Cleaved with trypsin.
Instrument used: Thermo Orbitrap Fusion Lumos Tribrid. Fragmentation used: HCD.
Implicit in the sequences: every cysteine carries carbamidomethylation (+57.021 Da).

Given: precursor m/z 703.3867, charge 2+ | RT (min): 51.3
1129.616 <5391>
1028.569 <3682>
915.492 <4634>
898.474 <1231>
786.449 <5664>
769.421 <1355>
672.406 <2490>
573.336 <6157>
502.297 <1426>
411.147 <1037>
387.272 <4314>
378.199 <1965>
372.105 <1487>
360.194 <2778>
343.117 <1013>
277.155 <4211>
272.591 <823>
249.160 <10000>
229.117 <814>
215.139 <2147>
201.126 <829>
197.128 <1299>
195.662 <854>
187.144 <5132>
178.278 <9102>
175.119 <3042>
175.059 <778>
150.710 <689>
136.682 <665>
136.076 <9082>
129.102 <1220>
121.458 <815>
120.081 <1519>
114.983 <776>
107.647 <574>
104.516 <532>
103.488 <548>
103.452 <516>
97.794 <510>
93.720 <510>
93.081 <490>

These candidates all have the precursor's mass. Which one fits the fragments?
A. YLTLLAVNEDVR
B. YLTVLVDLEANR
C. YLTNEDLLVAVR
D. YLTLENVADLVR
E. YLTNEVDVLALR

Answer: D

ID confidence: 99%
Peak identities:
- 136.076: Imm-Y
- 175.119: y1
- 187.144: int. LT-CO
- 197.128: int. LT-H2O
- 201.126: int. DL-CO
- 215.139: int. LT
- 229.117: int. DL
- 249.160: a2
- 277.155: b2
- 360.194: b3-H2O
- 378.199: b3
- 387.272: y3
- 502.297: y4
- 573.336: y5
- 672.406: y6
- 769.421: y7-NH3
- 786.449: y7
- 898.474: y8-NH3
- 915.492: y8
- 1028.569: y9
- 1129.616: y10